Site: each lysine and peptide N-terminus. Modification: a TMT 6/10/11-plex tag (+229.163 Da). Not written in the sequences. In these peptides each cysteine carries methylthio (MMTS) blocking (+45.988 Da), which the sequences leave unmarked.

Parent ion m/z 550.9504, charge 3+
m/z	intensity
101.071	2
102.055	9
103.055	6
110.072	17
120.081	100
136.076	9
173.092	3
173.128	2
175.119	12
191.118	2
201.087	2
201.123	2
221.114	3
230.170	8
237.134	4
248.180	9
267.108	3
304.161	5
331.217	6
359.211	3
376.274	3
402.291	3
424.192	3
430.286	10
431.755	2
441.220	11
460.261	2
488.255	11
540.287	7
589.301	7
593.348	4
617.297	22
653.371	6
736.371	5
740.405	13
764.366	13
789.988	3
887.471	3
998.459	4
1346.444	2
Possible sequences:
1. EEEFFSLVHER (prob. 99%)
Modifications: only the fixed ones | Chemical formula: C72[13C]4H112N17[15N]O23 | Mass error: +2.5 ppm | Intensity explained: 82% | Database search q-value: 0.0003 | Organism: Oryctolagus cuniculus | Stretches of unproven order: none
Interpreted peaks: 102.055 -> immonium E | 110.072 -> immonium H | 120.081 -> immonium F | 173.128 -> int SL-CO | 175.119 -> y1 | 201.123 -> int SL | 221.114 -> y3^2 | 230.170 -> tag ion | 237.134 -> int VH | 267.108 -> int HE | 304.161 -> y2 | 331.217 -> a1 | 359.211 -> b1 | 424.192 -> y3-NH3 | 441.220 -> y3 | 460.261 -> a2 | 488.255 -> b2 | 540.287 -> y4 | 589.301 -> a3 | 617.297 -> b3 | 653.371 -> y5 | 736.371 -> a4 | 740.405 -> y6 | 764.366 -> b4 | 887.471 -> y7 | 998.459 -> b6

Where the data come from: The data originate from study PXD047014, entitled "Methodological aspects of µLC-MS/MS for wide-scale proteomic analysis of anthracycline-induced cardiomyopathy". This one is from Oryctolagus cuniculus. Experimental condition: strain: New Zealand White; material: left ventricular myocardium; tmt channels: daunorubicin-treated and saline control, 3 animals each. The digestion used trypsin. Instrument: Q Exactive, HCD.